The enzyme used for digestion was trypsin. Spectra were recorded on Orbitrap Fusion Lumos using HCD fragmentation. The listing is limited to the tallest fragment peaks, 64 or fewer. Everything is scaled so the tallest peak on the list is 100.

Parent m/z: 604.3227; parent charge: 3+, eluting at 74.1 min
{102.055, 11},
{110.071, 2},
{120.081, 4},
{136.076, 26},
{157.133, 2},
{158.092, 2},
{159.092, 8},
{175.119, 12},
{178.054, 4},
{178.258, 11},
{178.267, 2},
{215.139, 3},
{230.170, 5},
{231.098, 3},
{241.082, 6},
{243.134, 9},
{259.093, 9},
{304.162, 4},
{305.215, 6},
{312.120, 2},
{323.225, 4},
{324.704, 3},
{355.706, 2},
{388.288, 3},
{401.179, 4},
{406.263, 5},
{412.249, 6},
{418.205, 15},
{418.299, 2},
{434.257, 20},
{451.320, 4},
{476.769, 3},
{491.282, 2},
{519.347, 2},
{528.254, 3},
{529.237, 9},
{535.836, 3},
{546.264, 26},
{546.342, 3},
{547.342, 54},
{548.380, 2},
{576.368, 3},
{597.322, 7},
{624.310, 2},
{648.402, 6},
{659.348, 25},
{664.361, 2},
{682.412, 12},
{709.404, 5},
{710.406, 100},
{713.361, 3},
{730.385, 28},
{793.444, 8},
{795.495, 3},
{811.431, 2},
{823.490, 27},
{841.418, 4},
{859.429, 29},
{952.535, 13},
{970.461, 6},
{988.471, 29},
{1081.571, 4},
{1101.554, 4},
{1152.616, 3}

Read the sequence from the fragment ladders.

A precursor at m/z 604.3227 with charge 3+ means a neutral mass of 1809.946 Da.

Here is the y series, read from the C-terminus and starting from water plus a proton (19.018):
y1 175.119: +156.101 = R
y2 304.162: +129.043 = E
y3 418.205: +114.043 = N
y4 546.264: +128.059 = Q
y5 659.348: +113.084 = L/I
y6 730.385: +71.037 = A
y7 859.429: +129.044 = E
y8 988.471: +129.042 = E
y9 1101.554: +113.083 = L/I
Gap from the last y ion to MH+: 709.40 = unidentified residues

b ladder (N-terminus first), start = proton (1.007):
b1 434.257: +433.250 = E with the terminal +304.21
b2 547.342: +113.085 = L/I
b3 710.406: +163.064 = Y
b4 823.490: +113.084 = L/I
b5 952.535: +129.045 = E
b6 1081.571: +129.036 = E
b7 1152.616: +71.045 = A

The peptide that matches is (tmtpro)-ELYIEEALQNER, with a calculated mass of 1809.943 Da. The ladders do not distinguish L from I.

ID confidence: 0.99
Fragment matches: 175.119 y1, 304.162 y2, 418.205 y3, 546.264 y4, 659.348 y5, 730.385 y6, 859.429 y7, 988.471 y8, 1101.554 y9, 434.257 b1, 547.342 b2, 710.406 b3, 823.490 b4, 952.535 b5, 1081.571 b6, 1152.616 b7, 158.092 y1-NH3, 401.179 y3-NH3, 528.254 y4-H2O, 529.237 y4-NH3, 713.361 y6-NH3, 841.418 y7-H2O, 970.461 y8-H2O, 406.263 a1, 519.347 a2, 682.412 a3, 795.495 a4, 215.139 int. IE-CO, 231.098 int. EE-CO, 241.082 int. EE-H2O, 243.134 int. IE, 259.093 int. EE, 102.055 Imm-E, 136.076 Imm-Y, 305.215 cleaved tag